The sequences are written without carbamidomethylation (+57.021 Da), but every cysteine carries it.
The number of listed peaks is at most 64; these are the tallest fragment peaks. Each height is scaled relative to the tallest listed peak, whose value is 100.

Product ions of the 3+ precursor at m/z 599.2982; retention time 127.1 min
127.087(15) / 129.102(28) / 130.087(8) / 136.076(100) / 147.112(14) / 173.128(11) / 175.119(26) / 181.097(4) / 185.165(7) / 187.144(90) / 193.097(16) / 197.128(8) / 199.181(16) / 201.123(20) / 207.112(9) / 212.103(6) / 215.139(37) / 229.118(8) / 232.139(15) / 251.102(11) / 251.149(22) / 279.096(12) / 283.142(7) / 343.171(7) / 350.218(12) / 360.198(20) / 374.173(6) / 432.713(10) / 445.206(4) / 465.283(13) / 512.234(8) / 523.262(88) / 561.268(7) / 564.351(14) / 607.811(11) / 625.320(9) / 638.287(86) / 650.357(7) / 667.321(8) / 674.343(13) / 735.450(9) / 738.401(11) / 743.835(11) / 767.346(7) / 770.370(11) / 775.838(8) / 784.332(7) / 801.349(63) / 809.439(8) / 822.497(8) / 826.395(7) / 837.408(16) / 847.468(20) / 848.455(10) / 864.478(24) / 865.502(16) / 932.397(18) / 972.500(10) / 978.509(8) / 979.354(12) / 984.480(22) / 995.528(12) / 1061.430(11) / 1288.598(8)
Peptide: TILHVK[Carbamyl]EMYDYQGR
ID confidence: 0.85
Runners-up: [Carbamyl]-TILHVKEMYDYQGR 0.10
Modifications: carbamylation on K6 | Mass error: +0.3 ppm | Explained intensity: 64% | Taxon: Homo sapiens
Ion assignments under the best match: immonium Y 136.076, a2 187.144, y4 523.262, y5 638.287, y6 801.349, b2 215.139, y1 175.119, b7 864.478, internal-LH 251.149, y3 360.198, b7-NH3 847.468, y7 932.397, y2 232.139, b5 564.351, b4 465.283, internal-LHV 350.218, internal-YD 279.096, b8 995.528, internal-YD-CO 251.102, y8 1061.430, b6 735.450, b8-NH3 978.509, b2-H2O 197.128, y3-NH3 343.171, y6-NH3 784.332

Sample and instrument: The sample analysed here came from Homo sapiens. Experimental condition: strain: LoVo. Digestion enzyme: trypsin. Fragment ions were generated by HCD.